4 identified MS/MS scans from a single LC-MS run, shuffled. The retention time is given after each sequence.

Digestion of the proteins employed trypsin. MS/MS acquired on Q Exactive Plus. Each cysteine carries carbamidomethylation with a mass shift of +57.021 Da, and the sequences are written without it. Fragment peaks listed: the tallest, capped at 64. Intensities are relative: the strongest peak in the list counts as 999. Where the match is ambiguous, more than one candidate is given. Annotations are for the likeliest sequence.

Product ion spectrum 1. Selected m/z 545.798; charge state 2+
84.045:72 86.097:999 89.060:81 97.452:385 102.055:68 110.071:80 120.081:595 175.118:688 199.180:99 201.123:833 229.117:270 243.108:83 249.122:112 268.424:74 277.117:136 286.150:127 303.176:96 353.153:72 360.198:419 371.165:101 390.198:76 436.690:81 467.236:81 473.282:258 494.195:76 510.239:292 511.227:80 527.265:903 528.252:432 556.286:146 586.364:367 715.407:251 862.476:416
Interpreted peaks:
- 175.118: y(1)
- 303.176: y(3)
- 360.198: y(4)
- 473.282: y(5)
- 586.364: y(6)
- 715.407: y(7)
- 862.476: y(8)
- 229.117: b(2)
- 286.150: y(3)-17
- 201.123: a(2)
- 249.122: internal-FE-28
- 277.117: internal-FE
- 84.045: Imm-E-18
- 86.097: Imm-L/I
- 102.055: Imm-E
- 120.081: Imm-F
Sequences that fit:
  DIFELIGGAR, probability 0.99
Recorded at 143.1 min

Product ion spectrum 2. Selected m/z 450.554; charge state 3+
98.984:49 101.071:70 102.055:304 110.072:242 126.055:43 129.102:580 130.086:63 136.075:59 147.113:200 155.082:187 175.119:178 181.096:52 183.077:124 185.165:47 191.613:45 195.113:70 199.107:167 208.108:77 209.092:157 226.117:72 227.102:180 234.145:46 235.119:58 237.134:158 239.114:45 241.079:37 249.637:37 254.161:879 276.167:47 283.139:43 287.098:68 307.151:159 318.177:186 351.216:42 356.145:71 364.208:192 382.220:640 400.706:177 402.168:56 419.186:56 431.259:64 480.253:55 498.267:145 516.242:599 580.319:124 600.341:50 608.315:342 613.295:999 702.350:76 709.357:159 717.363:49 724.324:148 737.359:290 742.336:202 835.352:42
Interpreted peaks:
- 419.186: y(3)
- 516.242: y(4)
- 613.295: y(5)
- 307.151: y(5)(2+)
- 742.336: y(6)
- 254.161: b(2)
- 382.220: b(3)
- 191.613: b(3)(2+)
- 608.315: b(5)
- 737.359: b(6)
- 402.168: y(3)-17
- 724.324: y(6)-18
- 237.134: b(2)-17
- 364.208: b(3)-18
- 580.319: a(5)
- 195.113: internal-PP
- 199.107: internal-PE-28
- 209.092: internal-PE-18
- 226.117: internal-PQ
- 227.102: internal-PE
- 351.216: internal-PPR
- 356.145: internal-PEE
- 480.253: internal-EPPR
- 101.071: Imm-Q
- 102.055: Imm-E
Sequences that fit:
  RPQPEEPPRED, probability 0.99
Recorded at 28.6 min

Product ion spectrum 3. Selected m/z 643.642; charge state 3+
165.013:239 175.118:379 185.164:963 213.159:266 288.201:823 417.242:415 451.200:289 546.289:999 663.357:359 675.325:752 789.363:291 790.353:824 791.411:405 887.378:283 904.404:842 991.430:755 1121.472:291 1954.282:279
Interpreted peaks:
- 175.118: y(1)
- 288.201: y(2)
- 417.242: y(3)
- 546.289: y(4)
- 675.325: y(5)
- 790.353: y(6)
- 904.404: y(7)
- 991.430: y(8)
- 213.159: b(2)
- 663.357: b(6)
- 791.411: b(7)
- 887.378: y(7)-17
- 1121.472: y(9)-17
- 185.164: a(2)
- 451.200: internal-QHNA
Sequences that fit:
  VLQHNAQFSNDQ(deam)EEIR, probability 0.98
Recorded at 58.5 min

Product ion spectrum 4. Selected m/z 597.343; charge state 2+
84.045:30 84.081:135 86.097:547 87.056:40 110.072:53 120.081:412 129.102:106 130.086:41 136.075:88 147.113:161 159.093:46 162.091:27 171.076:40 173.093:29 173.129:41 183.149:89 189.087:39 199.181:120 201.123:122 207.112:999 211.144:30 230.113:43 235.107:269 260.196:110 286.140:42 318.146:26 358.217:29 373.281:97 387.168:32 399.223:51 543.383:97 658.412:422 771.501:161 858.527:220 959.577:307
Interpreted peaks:
- 147.113: y(1)
- 260.196: y(2)
- 373.281: y(3)
- 543.383: y(5)
- 658.412: y(6)
- 771.501: y(7)
- 858.527: y(8)
- 959.577: y(9)
- 235.107: b(2)
- 129.102: y(1)-18
- 130.086: y(1)-17
- 318.146: b(3)-18
- 207.112: a(2)
- 171.076: internal-TS-18
- 173.129: internal-SL-28
- 189.087: internal-TS
- 201.123: internal-SL
- 286.140: internal-LN(deam)G
- 399.223: internal-LN(deam)GL
- 84.081: Imm-K-17
- 86.097: Imm-L/I
- 120.081: Imm-F
Sequences that fit:
  SFTSLN(deam)GLLLK, probability 0.99
Recorded at 124.6 min